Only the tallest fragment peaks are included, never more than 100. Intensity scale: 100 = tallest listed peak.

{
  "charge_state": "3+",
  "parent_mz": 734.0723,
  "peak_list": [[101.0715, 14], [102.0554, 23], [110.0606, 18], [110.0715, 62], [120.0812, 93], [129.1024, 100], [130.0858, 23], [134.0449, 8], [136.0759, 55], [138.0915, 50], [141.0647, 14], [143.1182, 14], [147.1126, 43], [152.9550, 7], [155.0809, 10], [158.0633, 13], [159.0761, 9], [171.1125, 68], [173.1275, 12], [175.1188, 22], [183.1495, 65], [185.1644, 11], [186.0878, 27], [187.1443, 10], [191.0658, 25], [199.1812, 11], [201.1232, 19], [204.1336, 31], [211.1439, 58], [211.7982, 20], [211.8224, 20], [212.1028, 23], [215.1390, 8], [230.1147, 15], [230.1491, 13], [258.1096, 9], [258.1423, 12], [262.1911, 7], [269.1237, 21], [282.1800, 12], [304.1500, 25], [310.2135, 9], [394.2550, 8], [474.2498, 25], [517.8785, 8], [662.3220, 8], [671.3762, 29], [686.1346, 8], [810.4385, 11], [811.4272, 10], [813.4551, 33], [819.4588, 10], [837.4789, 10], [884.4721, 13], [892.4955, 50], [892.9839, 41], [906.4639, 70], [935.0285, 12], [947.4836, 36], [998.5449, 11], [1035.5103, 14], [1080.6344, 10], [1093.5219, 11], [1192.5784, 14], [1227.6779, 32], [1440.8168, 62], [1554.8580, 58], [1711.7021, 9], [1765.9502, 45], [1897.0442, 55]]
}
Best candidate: RFQLAGHHPIALVGGATGLIGD - 99%
Formula: C99H158N30O27; Calculated mass: 2199.1913 Da; Matched intensity: 39%; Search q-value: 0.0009; Protein match: Tyrosine--tRNA ligase 1 (tyrS1, P22326); Location: 58-79; Cleavage: one end was not made by the enzyme; Residues whose order the peaks leave open: R1-H7, P9-L12
Ion assignments:
immonium Q 101.0715
immonium H 110.0715
immonium F 120.0812
y1+ 134.0449
internal-GGA 186.0878
y2+ 191.0658
internal-GAT-H2O 212.1028
internal-GAT 230.1147
internal-PIA 282.1800
y3+ 304.1500
y5+ 474.2498
b12++ 671.3762
b7+ 810.4385
b16++ 813.4551
b18++ 892.4955
b8+ 947.4836
b13+ 1440.8168
b15+ 1554.8580
b18-H2O+ 1765.9502
b19+ 1897.0442

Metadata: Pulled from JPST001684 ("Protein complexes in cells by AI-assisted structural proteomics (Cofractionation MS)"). The sample analysed here came from Bacillus subtilis subsp. subtilis str. 168. Sample details: strain: 168. enzyme=trypsin. The mass spectrometer was Q Exactive.